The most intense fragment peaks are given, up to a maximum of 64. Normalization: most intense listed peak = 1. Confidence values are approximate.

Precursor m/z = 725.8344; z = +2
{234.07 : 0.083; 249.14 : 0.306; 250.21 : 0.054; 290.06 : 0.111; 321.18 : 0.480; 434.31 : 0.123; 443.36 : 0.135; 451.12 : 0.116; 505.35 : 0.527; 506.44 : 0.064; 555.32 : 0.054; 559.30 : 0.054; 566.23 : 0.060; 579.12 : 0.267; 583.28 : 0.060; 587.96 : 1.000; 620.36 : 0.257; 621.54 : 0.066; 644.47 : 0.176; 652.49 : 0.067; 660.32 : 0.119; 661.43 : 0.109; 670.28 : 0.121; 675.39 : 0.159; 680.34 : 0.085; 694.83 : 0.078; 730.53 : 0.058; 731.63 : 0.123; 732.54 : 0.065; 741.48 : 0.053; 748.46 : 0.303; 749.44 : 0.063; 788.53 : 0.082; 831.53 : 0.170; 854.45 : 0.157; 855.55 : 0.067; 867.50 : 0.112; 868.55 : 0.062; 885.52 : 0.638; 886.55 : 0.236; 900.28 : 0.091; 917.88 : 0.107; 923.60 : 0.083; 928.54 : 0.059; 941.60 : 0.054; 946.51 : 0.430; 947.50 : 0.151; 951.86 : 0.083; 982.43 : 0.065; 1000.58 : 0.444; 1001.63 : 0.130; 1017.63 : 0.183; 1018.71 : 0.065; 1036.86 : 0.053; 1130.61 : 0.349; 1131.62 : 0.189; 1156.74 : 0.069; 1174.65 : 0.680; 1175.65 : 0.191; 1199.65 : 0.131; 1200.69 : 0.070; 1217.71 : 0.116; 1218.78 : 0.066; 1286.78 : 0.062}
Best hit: YIC[Propionamide]DHQDALSSK (confidence 90%)
PTMs: propionamide on C3 | Calculated mass: 1449.6558 Da | Precursor mass error: -1.1 ppm | Bond coverage: 9 of 11 | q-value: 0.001 | Precursor neutral mass: 1449.654 Da | Residues the ladder does not order: Y1-I2, S11-K12
Fragment matches: 321.18 [y3 +SSK], 434.31 [y4 +L], 505.35 [y5 +A], 620.36 [y6 +D], 748.46 [y7 +Q], 885.52 [y8 +H], 443.36 [y8++], 1000.58 [y9 +D], 1174.65 [y10 +C[Propionamide]], 587.96 [y10++], 566.23 [b4], 831.53 [b6 +HQ], 946.51 [b7 +D], 1017.63 [b8 +A], 1130.61 [b9 +L], 1217.71 [b10 +S], 730.53 [y7-H2O], 867.50 [y8-H2O], 1156.74 [y10-H2O], 928.54 [b7-H2O], 1199.65 [b10-H2O], 1286.78 [b11-H2O], 249.14 [a2], 675.39 [a5], 506.44 [y5 isotope], 621.54 [y6 isotope], 749.44 [y7 isotope], 886.55 [y8 isotope], 947.50 [b7 isotope], 1001.63 [y9 isotope], 1018.71 [b8 isotope], 1131.62 [b9 isotope], 1175.65 [y10 isotope], 1218.78 [b10 isotope]

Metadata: The sample analysed here came from Ovis aries. Granulosa cells lysed in SDS buffer; 50 µg protein run on SDS-PAGE, cut into 4 strips, in-gel reduced, alkylated, trypsin digested, C18 cleaned; nanoLC (C18, 90 min gradient) on LTQ Orbitrap Velos Pro, positive DDA top-20 CID. Sample conditions: strain: Ile-de-France; material: granulosa cells from preovulatory follicles; fraction: gel band 1. Digestion of the proteins employed trypsin. The experiment used LTQ Orbitrap Velos as its mass spectrometer. Fragment m/z values are accurate only to about 0.5.